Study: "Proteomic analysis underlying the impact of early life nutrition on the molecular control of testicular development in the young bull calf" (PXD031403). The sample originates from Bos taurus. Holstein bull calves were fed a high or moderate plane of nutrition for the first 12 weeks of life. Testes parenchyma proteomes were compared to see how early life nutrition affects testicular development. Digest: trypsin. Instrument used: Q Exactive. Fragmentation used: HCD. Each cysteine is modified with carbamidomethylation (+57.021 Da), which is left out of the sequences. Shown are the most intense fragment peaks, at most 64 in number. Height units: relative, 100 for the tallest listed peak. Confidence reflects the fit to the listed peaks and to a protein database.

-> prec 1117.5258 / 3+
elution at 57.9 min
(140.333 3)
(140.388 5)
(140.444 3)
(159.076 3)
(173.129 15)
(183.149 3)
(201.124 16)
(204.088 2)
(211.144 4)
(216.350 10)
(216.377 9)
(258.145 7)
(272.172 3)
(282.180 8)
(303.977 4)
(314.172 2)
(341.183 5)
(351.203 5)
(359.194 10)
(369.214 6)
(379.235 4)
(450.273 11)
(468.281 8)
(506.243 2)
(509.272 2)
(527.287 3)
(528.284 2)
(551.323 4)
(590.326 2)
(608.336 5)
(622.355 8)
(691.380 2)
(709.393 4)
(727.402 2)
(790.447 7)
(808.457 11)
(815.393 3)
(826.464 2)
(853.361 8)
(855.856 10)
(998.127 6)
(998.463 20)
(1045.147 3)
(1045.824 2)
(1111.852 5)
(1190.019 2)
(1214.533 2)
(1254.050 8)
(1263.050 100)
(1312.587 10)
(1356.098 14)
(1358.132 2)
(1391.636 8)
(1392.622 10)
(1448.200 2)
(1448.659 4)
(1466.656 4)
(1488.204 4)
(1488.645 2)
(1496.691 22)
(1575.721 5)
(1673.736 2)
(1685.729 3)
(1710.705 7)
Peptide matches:
  TVGTPLASVPGSTNTGTVPGSERESDSMETEEK | probable
PTMs: none
Elemental formula: C136H224N38O58S
Intensity explained: 67%
Bonds covered: 11 of 32
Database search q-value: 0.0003
From protein: 26S proteasome non-ATPase regulatory subunit 1 (PSMD1, A0AAA9TQK0)
Protein's organism: Bos taurus
Residues whose order the peaks leave open: T1-V2, P5-L6, G11-V18, P19-D26, S27-E29, T30-K33
Annotated peaks:
(140.333 3) ?
(140.388 5) ?
(140.444 3) ?
(159.076 3) internal GT
(173.129 15) a2
(183.149 3) internal PL-CO
(201.124 16) b2
(204.088 2) ?
(211.144 4) internal PL
(216.350 10) ?
(216.377 9) ?
(258.145 7) b3
(272.172 3) ?
(282.180 8) internal PLA
(303.977 4) ?
(314.172 2) ?
(341.183 5) b4-H2O
(351.203 5) ?
(359.194 10) b4
(369.214 6) internal GTPL
(379.235 4) ?
(450.273 11) ?
(468.281 8) internal PLASV
(506.243 2) y4
(509.272 2) ?
(527.287 3) ?
(528.284 2) ?
(551.323 4) b6-H2O
(590.326 2) ?
(608.336 5) ?
(622.355 8) b7-H2O
(691.380 2) ?
(709.393 4) b8-H2O
(727.402 2) b8
(790.447 7) ?
(808.457 11) b9-H2O
(815.393 3) ?
(826.464 2) b9
(853.361 8) y7
(855.856 10) y15²⁺
(998.127 6) ?
(998.463 20) ?
(1045.147 3) ?
(1045.824 2) ?
(1111.852 5) precursor-NH3³⁺
(1190.019 2) ?
(1214.533 2) y23²⁺
(1254.050 8) y24-H2O²⁺
(1263.050 100) y24²⁺
(1312.587 10) y25²⁺
(1356.098 14) y26²⁺
(1358.132 2) ?
(1391.636 8) y27²⁺
(1392.622 10) ?
(1448.200 2) ?
(1448.659 4) ?
(1466.656 4) ?
(1488.204 4) ?
(1488.645 2) ?
(1496.691 22) y29²⁺
(1575.721 5) y31²⁺
(1673.736 2) ?
(1685.729 3) ?
(1710.705 7) y15